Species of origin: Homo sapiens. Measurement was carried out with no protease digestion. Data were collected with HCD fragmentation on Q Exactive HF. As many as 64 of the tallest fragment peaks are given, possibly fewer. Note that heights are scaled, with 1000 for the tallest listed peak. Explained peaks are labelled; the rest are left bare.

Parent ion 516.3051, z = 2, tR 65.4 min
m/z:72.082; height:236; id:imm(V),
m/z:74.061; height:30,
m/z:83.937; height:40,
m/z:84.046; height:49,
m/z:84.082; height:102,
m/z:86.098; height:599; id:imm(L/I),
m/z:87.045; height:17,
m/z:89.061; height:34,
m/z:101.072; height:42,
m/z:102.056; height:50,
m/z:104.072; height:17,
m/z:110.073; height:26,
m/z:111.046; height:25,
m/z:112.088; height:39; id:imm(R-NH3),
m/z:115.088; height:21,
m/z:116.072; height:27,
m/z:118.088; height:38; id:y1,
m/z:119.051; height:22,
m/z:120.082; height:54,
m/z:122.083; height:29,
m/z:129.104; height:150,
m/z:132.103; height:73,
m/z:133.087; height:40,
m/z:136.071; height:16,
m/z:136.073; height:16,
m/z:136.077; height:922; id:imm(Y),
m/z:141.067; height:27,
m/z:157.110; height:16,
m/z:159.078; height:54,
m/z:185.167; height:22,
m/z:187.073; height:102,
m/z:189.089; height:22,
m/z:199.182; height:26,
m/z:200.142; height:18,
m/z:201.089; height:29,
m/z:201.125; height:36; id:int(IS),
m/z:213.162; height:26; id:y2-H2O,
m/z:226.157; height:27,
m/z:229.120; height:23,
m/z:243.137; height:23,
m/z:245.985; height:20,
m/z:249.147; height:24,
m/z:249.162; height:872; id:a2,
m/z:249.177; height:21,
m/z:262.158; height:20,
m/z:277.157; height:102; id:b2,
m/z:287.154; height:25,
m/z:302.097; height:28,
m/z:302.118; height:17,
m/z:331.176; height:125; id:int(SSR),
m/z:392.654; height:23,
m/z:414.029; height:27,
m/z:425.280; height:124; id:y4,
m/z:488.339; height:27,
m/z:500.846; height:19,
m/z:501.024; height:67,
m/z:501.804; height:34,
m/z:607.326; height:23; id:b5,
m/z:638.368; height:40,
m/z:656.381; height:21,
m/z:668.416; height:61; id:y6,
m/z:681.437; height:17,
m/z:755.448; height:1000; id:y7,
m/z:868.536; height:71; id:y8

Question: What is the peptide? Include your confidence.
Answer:
1. YISSRPPLV (0.98)

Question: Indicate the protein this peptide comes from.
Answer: Transmembrane protein 248 (TMEM248, Q9NWD8), residues 13 to 21.

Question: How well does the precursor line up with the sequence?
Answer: Calc. m/z 516.2978, error +14.1 ppm.

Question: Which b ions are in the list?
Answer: b2 and b5.